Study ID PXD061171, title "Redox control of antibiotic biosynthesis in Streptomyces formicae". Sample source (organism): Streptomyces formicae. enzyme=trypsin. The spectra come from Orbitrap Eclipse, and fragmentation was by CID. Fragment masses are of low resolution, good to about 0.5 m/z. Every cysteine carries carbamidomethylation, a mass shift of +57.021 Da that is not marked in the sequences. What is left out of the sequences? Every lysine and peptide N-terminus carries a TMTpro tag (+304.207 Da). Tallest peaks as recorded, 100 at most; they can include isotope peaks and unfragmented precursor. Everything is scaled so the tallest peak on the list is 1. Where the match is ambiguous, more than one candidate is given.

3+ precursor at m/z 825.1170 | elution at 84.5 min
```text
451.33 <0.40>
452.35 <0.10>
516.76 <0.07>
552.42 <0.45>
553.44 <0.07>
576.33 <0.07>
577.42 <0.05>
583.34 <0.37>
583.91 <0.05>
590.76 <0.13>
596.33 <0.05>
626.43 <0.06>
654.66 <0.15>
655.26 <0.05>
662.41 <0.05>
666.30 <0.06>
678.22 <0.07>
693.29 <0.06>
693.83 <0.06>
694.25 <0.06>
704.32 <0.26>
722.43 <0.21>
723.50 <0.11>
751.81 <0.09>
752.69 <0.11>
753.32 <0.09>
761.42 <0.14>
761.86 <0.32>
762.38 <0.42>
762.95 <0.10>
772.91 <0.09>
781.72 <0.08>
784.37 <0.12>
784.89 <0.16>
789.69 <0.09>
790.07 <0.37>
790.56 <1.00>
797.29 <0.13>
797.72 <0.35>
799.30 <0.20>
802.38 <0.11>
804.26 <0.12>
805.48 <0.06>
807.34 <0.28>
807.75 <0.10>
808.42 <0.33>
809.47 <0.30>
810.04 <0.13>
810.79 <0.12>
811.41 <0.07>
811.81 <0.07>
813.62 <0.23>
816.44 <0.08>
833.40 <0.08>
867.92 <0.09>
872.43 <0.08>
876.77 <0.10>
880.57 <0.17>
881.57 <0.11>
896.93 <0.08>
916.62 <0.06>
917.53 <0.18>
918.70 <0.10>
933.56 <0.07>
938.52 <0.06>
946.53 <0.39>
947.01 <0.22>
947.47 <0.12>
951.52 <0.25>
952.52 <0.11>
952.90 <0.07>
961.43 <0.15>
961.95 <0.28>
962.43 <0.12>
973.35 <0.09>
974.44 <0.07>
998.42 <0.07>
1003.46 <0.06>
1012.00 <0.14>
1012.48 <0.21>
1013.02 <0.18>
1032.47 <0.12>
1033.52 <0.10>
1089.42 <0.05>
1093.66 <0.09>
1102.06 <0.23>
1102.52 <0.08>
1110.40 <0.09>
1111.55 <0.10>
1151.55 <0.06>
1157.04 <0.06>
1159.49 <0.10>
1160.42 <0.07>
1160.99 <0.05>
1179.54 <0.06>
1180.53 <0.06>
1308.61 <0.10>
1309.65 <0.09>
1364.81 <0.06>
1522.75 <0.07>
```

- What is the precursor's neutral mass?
  It comes to 2472.329 Da, via (m/z − 1.00728) × 3.

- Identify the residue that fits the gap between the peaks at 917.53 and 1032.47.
  The difference is 114.94, which corresponds to aspartate (D), residue mass 115.03.

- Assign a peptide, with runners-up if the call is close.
  ELEQIDFEDVAASGLTK (99%)

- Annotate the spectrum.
  y1 (451.33), y1 M+1 (452.35), y2 (552.42), y2 M+1 (553.44), y9++ (583.34), y4 (722.43), y4 M+1 (723.50), b10++ (762.38), b11++ (797.72), y5 (809.47), b13++ (876.77), y6 (880.57), y6 M+1 (881.57), b5 (917.53), b5 M+1 (918.70), y7-H2O (933.56), y7 (951.52), y7 M+1 (952.52), b15++ (961.95), b6 (1032.47), b6 M+1 (1033.52), b7 (1179.54), b8 (1308.61), b8 M+1 (1309.65), b10 (1522.75)

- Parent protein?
  Small ribosomal subunit protein uS2 (rpsB, A0A291QG86), residues 116 to 132.

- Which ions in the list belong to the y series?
  y1, y2, y4, y5, y6, y7 and y9.

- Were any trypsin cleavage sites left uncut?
  No, none.